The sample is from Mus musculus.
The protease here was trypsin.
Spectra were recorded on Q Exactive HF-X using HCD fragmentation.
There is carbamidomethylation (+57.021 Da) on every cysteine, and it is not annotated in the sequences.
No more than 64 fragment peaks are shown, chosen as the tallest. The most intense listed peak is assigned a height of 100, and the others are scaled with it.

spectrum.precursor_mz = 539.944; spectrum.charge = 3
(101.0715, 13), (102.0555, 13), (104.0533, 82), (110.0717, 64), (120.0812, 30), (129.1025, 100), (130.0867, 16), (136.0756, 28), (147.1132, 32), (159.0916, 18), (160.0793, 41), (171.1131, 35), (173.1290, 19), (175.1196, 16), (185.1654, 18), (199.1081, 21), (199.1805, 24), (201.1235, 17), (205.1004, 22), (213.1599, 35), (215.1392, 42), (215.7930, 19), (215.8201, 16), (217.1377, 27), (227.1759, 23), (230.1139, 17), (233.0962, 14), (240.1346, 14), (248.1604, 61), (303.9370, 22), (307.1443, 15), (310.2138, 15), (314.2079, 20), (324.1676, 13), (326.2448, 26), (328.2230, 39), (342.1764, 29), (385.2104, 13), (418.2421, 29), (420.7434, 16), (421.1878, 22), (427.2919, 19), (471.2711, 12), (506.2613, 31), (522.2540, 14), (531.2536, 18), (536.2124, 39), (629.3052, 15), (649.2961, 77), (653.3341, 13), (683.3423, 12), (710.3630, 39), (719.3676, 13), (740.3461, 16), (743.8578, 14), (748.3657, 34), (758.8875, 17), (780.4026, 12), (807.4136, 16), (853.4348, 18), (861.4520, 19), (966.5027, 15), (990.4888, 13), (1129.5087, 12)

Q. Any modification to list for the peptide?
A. No, nothing to report.

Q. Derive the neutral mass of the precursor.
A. 1616.810 Da, from (m/z − 1.00728) × 3.

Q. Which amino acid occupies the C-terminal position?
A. K, lysine.

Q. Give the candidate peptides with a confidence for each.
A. TPSDVKELVLDNCK (99%)

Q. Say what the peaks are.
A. 102.0555 is imm(E); 129.1025 is y_1-H2O; 130.0867 is y_1-NH3; 147.1132 is y_1; 171.1131 is a_2; 199.1081 is b_2; 307.1443 is y_2; 326.2448 is internal LVL; 421.1878 is y_3; 506.2613 is y_13 3+; 536.2124 is y_4; 649.2961 is y_5; 710.3630 is y_12 2+; 740.3461 is b_7-NH3; 748.3657 is y_6; 758.8875 is y_13 2+; 853.4348 is b_8-NH3; 861.4520 is y_7; 990.4888 is y_8